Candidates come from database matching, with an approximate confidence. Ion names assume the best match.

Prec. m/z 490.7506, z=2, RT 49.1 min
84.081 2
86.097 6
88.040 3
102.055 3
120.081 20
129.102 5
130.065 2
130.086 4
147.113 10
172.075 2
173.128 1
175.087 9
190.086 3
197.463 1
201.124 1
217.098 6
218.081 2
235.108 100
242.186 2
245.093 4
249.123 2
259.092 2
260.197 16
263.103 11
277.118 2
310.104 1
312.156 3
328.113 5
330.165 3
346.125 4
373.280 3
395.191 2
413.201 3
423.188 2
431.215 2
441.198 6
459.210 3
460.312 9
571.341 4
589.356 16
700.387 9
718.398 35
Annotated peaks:
147.113  y1
260.197  y2
373.280  y3
460.312  y4
589.356  y5
718.398  y6
263.103  b2
129.102  y1-H2O
130.086  y1-NH3
242.186  y2-H2O
571.341  y5-H2O
700.387  y6-H2O
245.093  b2-H2O
88.040  a1
235.108  a2
173.128  int SI-CO
201.124  int SI
249.123  int FE-CO
259.092  int EE
277.118  int FE
312.156  int ESI-H2O
328.113  int EES-H2O
330.165  int ESI
346.125  int EES
459.210  int EESI
84.081  imm(K-NH3)
86.097  imm(L/I)
102.055  imm(E)
120.081  imm(F)
Assignment: DFEESILK - high, 99%
Modifications: none; Chemical formula: C44H69N9O16; Explained intensity: 87%; Cleavages seen: 6 of 7; Source protein: Uncharacterized protein (SMACR_09052, A0A8S8ZI21); Position in protein: 637-644; Species: Sordaria macrospora; Residues whose order the peaks leave open: D1-F2

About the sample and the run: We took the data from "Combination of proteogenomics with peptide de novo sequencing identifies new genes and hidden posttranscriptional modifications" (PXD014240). The sample material stems from Sordaria macrospora. Sample conditions: strain: R19027 (wild type); genotype: wild type; genome: PRJNA391581; material: mycelium; time: 7 days; medium: BMM liquid medium; method: trypsin digestion, pH 8. Digestion was done with trypsin.